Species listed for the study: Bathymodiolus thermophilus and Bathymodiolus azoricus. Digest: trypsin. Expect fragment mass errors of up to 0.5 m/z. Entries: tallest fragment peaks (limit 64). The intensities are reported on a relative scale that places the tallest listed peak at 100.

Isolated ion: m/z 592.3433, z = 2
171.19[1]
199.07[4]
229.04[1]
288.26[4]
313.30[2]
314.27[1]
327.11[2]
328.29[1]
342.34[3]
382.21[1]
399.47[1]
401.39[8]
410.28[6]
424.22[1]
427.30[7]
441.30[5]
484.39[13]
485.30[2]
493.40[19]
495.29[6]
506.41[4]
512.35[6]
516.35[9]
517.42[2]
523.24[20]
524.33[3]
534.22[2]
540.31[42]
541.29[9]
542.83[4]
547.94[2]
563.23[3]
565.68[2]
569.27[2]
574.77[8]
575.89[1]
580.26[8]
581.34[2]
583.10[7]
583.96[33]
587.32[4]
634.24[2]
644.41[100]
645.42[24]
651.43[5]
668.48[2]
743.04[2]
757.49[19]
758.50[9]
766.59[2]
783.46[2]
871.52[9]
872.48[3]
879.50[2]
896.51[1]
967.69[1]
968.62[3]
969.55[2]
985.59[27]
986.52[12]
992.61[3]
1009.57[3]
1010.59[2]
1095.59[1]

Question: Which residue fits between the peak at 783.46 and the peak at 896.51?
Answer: For a gap of 113.05, the match is leucine or isoleucine (L/I), with residue mass 113.08.

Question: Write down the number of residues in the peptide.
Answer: Residues: 11.

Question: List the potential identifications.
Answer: VVNNLGADILR (very high)

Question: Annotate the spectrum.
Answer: {"y6": 644.41, "b5": 540.31, "y9": 985.59, "y6 13C": 645.42, "b5-NH3": 523.24, "y7": 757.49, "y9²⁺": 493.40, "y9-H2O²⁺": 484.39, "y9 13C": 986.52, "y8": 871.52, "y7 13C": 758.50, "y4": 516.35, "b5 13C": 541.29, "b6-NH3": 580.26, "y3": 401.39, "b4": 427.30, "b4-NH3": 410.28, "a5": 512.35, "b7-NH3": 651.43, "y2": 288.26, "b2": 199.07, "y10²⁺": 542.83, "y5": 587.32, "y9-NH3": 968.62, "y8 13C": 872.48, "b5-NH3 13C": 524.33, "b10-NH3": 992.61, "b10": 1009.57, "b8": 783.46, "y9-NH3 13C": 969.55, "b6-NH3 13C": 581.34, "b9-NH3": 879.50, "b10 13C": 1010.59, "y4 13C": 517.42, "a2": 171.19, "b9": 896.51}

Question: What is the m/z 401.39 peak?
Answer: The annotation at m/z 401.39 is y3, which stands for the last 3 residues (ILR), charge 1+.